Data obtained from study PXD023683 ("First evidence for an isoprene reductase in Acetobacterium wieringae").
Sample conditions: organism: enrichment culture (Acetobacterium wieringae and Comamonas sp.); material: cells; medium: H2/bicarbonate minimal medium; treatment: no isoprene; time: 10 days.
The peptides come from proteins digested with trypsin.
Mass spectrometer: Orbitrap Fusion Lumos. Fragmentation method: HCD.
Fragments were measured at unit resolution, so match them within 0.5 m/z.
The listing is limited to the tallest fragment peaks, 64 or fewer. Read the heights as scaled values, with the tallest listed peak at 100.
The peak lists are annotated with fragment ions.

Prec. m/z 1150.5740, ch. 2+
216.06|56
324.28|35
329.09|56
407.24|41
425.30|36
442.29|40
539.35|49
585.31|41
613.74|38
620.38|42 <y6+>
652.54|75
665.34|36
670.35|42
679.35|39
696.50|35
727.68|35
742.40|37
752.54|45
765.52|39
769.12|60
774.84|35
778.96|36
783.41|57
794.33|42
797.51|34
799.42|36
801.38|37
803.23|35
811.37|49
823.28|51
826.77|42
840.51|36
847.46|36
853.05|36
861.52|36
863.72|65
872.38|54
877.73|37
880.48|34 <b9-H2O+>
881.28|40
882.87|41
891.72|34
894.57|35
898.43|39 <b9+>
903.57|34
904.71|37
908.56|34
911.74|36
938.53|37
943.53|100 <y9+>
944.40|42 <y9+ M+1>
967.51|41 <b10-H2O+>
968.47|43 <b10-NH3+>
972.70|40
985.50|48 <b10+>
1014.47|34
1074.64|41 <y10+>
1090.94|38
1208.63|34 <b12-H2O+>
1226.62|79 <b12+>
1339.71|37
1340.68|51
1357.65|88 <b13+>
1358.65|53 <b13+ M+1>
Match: LAGLGQNDESLQMPIITNISGE
Conf.: 0.90
Competing matches: -
Elemental formula: C97H162N26O36S | Calculated mass: 2299.1366 Da | Precursor error: -1.4 ppm